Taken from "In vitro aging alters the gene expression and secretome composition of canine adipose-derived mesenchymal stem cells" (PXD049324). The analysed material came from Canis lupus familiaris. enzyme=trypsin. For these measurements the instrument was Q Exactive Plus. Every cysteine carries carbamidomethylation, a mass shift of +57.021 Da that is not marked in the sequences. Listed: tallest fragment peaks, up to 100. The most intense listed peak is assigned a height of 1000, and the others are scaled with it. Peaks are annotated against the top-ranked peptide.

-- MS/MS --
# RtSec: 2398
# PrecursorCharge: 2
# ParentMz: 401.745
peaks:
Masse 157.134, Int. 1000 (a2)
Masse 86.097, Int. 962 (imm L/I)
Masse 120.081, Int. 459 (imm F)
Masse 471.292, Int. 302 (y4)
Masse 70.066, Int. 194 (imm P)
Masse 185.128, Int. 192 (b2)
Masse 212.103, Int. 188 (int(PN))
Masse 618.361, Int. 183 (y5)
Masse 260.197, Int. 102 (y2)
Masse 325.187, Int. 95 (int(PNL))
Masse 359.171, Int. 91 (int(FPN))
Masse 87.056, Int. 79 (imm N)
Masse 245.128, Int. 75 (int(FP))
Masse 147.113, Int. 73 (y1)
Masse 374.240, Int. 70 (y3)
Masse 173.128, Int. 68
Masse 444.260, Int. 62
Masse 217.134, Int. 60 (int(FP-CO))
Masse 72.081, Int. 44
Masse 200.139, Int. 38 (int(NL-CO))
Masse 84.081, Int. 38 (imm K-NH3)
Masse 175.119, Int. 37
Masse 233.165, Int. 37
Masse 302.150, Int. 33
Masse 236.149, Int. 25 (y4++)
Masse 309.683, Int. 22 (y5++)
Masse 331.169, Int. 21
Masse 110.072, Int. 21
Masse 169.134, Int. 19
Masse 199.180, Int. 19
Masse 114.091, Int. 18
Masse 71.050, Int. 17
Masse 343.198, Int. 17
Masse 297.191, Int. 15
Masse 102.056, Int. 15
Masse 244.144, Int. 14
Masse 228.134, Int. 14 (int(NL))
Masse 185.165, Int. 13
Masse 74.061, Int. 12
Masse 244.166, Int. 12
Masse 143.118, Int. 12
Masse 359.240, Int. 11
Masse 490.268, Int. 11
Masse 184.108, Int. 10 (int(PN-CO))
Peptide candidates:
- AIFPNLK [good]
Elemental formula: C39H63N9O9
Matched intensity: 89%
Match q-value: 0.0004
Protein's organism: Canis lupus
Neutral mass: 801.475 Da
Order not shown by the fragments: A1-I2